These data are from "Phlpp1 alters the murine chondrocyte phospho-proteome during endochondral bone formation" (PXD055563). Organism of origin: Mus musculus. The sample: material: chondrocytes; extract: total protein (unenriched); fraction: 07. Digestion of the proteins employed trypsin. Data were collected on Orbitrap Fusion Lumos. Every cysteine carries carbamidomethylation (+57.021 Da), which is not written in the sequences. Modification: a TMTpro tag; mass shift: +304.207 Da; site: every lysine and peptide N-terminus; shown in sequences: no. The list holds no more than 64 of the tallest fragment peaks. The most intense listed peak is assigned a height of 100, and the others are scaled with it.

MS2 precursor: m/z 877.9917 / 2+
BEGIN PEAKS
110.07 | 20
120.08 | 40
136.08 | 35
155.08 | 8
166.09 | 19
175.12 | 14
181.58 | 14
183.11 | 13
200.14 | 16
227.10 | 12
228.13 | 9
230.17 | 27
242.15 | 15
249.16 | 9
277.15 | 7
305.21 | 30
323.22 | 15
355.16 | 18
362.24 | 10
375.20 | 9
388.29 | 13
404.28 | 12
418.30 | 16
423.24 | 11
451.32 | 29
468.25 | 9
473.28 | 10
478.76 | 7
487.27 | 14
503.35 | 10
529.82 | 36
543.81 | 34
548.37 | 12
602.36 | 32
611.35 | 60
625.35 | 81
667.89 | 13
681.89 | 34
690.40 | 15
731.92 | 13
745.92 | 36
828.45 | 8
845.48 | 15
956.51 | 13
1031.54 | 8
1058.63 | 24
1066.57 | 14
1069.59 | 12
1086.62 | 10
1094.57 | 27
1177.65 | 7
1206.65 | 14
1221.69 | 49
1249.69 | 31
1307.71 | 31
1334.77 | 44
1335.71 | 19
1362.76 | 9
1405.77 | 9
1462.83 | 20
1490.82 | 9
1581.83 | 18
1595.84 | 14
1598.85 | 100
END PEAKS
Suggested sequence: GTRPEQLYIQVF
Certainty: firm
Alternatives: none found
Modified residues: only the fixed ones
Molecular formula: C75[13C]7H128N18[15N]2O22
Theoretical neutral mass: 1753.9688 Da
Matched intensity: 48%
Bond coverage: 8 of 11
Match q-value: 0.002
Protein: ER membrane protein complex subunit 1 (Emc1, Q8C7X2)
Location: 400-411
Organism: Mus musculus
Measured neutral mass: 1753.969 Da
Specificity: one end was not made by the enzyme
Peak labels:
  625.35 b8++
  1221.69 a8
  1334.77 a9
  120.08 Imm-F
  745.92 b10++
  136.08 Imm-Y
  543.81 b7++
  681.89 b9++
  602.36 b3-NH3
  1249.69 b8
  305.21 whole tag
  1058.63 a7
  1462.83 a10
  166.09 y1
  355.16 int. PEQ
  845.48 b5
  487.27 b6++
  956.51 b6-NH3
  1069.59 b7-NH3
  1086.62 b7
  362.24 b1
  1362.76 b9
  1490.82 b10
  468.25 int. PEQL
  375.20 y3-H2O
  828.45 b5-NH3
  478.76 b6-NH3++